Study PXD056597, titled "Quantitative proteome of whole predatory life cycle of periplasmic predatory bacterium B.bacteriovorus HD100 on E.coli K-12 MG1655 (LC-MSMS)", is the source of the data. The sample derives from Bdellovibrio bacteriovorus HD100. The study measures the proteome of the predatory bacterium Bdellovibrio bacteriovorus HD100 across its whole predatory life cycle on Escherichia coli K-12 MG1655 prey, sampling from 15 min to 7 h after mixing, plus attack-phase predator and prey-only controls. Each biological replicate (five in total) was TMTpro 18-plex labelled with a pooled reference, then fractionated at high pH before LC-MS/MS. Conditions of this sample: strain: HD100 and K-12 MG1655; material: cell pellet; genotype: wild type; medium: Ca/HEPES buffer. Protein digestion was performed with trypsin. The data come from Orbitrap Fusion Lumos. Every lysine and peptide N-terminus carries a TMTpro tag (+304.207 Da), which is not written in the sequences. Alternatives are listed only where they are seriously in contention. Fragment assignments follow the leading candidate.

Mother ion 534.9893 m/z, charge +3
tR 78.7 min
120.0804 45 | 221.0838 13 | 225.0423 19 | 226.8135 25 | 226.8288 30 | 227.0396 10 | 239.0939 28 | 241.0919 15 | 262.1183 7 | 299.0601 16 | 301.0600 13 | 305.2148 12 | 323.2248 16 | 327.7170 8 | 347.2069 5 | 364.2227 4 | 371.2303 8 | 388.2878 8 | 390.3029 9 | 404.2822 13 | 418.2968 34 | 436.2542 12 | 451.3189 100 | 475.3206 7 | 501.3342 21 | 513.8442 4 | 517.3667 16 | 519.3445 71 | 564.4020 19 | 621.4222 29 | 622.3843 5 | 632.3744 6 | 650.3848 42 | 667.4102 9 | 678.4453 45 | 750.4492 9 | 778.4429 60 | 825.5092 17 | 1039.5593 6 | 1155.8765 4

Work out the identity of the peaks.
m/z 120.0804: imm. F
m/z 262.1183: FGG internal
m/z 305.2148: cleaved tag
m/z 390.3029: a1
m/z 418.2968: b1
m/z 451.3189: y1
m/z 501.3342: b2-H2O
m/z 519.3445: b2
m/z 564.4020: y2
m/z 621.4222: y3
m/z 622.3843: a3
m/z 632.3744: b3-H2O
m/z 650.3848: b3
m/z 678.4453: y4
m/z 750.4492: a4
m/z 778.4429: b4
m/z 825.5092: y5
m/z 1039.5593: b7

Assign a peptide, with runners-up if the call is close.
ITMQFGGLK [99%]

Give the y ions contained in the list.
y1, y2, y3, y4 and y5.

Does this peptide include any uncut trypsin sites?
No site was missed.

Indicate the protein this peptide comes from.
Branched-chain amino acid transport system (livG, Q6MHZ6), residues 23 to 31.